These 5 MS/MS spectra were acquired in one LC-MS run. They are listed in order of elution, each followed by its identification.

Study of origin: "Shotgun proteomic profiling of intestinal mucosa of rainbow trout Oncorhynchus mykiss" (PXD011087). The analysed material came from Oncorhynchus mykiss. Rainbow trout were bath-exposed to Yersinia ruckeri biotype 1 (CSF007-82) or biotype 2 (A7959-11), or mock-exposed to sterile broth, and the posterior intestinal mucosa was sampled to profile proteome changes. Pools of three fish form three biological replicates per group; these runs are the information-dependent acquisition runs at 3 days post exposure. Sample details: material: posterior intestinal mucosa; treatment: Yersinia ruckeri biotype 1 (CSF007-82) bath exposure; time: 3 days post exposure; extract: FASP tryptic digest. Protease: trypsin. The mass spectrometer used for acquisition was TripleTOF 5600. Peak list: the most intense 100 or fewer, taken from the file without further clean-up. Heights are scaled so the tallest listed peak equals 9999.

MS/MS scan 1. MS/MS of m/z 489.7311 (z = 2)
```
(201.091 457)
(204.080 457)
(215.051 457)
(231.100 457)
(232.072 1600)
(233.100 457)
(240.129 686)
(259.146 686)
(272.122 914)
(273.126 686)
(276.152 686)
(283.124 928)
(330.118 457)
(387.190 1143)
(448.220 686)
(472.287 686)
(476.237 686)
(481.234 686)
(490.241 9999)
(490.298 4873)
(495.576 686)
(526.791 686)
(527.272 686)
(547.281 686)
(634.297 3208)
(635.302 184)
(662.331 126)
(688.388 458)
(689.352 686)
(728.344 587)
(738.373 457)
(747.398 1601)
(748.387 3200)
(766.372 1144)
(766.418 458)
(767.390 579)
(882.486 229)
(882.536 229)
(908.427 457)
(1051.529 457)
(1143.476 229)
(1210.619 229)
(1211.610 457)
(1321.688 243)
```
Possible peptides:
1. AC(+57.02)LSAAEEK | secure
Fragment ions:
  204.080 a2+
  232.072 b2+
  272.122 internal AAE
  276.152 y2+
  387.190 y3-H2O+
  476.237 y4+
  547.281 y5+
  634.297 y6+
  635.302 y6+ isotope
  747.398 y7+

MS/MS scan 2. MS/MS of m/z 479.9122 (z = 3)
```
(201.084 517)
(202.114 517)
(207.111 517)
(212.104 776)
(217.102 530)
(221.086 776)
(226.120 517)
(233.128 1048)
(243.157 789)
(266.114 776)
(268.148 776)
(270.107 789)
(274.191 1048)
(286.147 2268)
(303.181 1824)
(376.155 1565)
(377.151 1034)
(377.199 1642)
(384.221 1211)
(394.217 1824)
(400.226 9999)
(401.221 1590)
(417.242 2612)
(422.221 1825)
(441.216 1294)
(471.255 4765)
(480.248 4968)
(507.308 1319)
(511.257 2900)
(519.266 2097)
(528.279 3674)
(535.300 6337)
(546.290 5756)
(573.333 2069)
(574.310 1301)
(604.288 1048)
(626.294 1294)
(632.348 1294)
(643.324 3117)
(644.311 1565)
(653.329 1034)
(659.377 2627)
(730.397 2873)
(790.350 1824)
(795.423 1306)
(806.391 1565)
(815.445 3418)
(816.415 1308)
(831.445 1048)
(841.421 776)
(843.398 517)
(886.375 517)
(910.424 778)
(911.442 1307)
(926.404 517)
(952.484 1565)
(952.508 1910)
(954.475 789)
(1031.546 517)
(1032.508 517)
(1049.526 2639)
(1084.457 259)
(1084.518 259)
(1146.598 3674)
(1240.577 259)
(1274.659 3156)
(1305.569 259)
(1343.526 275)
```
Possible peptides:
1. GGGHILPYDQPQR | secure
Fragment ions:
  286.147 y2-NH3+
  303.181 y2+
  376.155 internal PYD
  400.226 y3+
  422.221 b5+
  507.308 a6+
  511.257 y4-NH3+
  528.279 y4+
  535.300 b6+
  626.294 y5-NH3+
  632.348 b7+
  643.324 y5+
  653.329 y11-H2O++
  795.423 b8+
  806.391 y6+
  910.424 b9+

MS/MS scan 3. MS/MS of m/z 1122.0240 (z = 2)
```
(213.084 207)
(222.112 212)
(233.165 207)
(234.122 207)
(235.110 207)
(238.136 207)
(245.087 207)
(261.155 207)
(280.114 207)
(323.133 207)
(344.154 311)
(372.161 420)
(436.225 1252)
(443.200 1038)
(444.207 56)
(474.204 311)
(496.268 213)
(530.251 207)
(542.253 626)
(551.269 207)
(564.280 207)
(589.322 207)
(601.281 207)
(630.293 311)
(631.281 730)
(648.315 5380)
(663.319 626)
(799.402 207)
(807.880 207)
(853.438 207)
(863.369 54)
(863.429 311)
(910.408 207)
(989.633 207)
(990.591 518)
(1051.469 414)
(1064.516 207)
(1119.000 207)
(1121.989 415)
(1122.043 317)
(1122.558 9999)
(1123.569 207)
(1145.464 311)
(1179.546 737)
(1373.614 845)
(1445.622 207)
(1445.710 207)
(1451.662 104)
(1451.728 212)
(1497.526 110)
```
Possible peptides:
1. (-17.03)-QPYAVSGLAGHQTSAESWGTGR | probable
Fragment ions:
  344.154 a3+
  372.161 b3+
  443.200 b4+
  444.207 b4+ isotope
  542.253 b5+
  663.319 y6+
  799.402 b8+
  807.880 y16++
  1051.469 y10+
  1064.516 b11+
  1179.546 y11+
  1373.614 y13+
  1451.662 b15+

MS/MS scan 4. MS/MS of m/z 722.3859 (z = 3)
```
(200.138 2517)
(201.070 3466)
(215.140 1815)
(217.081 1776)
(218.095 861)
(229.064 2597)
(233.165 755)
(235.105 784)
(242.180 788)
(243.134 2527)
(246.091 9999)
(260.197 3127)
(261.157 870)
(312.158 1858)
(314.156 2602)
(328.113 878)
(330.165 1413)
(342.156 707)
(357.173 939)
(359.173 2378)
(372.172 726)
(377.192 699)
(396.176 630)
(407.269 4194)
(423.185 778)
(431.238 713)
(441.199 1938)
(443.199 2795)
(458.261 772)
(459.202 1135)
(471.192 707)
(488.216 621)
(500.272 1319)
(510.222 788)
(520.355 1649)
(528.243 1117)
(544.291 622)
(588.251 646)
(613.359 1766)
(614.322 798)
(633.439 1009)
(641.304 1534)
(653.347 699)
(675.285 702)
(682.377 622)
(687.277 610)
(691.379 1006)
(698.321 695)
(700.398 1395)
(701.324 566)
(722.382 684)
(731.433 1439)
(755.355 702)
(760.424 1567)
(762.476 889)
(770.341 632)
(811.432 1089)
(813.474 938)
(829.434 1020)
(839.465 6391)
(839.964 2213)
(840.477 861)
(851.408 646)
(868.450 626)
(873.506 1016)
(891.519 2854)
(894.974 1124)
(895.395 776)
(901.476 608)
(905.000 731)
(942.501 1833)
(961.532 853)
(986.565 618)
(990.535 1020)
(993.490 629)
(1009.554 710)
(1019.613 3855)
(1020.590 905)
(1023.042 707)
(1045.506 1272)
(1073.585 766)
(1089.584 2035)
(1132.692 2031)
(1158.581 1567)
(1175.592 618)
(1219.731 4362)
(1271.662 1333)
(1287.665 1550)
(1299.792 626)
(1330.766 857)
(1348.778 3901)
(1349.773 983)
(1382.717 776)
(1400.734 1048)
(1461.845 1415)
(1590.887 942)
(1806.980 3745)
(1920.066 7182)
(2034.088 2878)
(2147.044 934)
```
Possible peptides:
1. MNLESEIESLKEELIFLK | secure
Fragment ions:
  215.140 internal LE-CO
  217.081 internal ES
  218.095 a2+
  229.064 b2-NH3+
  243.134 internal LE
  246.091 b2+
  260.197 y2+
  312.158 internal LES-H2O
  330.165 internal LES
  359.173 b3+
  407.269 y3+
  458.261 internal ESLK
  471.192 b4-NH3+
  488.216 b4+
  500.272 internal LKEE
  520.355 y4+
  633.439 y5+
  687.277 b6-NH3+
  722.382 parent+++
  731.433 y12++
  762.476 y6+
  839.465 y14++
  839.964 y14++ isotope
  873.506 y7-H2O+
  891.519 y7+
  894.974 y15-H2O++
  1019.613 y8+
  1132.692 y9+
  1219.731 y10+
  1330.766 y11-H2O+
  1348.778 y11+
  1349.773 y11+ isotope
  1461.845 y12+
  1590.887 y13+
  1806.980 y15+
  1920.066 y16+
  2034.088 y17+

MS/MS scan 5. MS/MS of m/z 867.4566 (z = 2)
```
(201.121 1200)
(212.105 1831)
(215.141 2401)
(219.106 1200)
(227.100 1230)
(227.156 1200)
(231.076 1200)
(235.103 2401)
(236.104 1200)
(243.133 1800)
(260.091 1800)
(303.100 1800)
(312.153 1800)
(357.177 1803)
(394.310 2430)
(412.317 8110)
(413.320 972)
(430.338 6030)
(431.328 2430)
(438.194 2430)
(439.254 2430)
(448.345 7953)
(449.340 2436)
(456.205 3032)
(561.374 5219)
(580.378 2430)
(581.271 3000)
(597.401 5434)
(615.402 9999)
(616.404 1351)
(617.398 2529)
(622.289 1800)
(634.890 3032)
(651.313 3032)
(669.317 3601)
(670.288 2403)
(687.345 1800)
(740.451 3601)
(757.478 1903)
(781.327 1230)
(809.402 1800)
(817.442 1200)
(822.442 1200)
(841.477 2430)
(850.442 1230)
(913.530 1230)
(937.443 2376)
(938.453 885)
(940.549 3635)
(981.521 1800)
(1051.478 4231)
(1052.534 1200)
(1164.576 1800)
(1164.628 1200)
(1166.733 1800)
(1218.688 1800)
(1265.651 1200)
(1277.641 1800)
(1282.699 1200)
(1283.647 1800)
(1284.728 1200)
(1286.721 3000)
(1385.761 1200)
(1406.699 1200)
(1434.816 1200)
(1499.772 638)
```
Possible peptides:
1. TLLELLNQLDGFDSR | probable
Fragment ions:
  215.141 b2+
  439.254 b4-H2O+
  581.271 y5+
  937.443 y8+
  938.453 y8+ isotope
  1051.478 y9+
  1164.576 y10+
  1406.699 y12+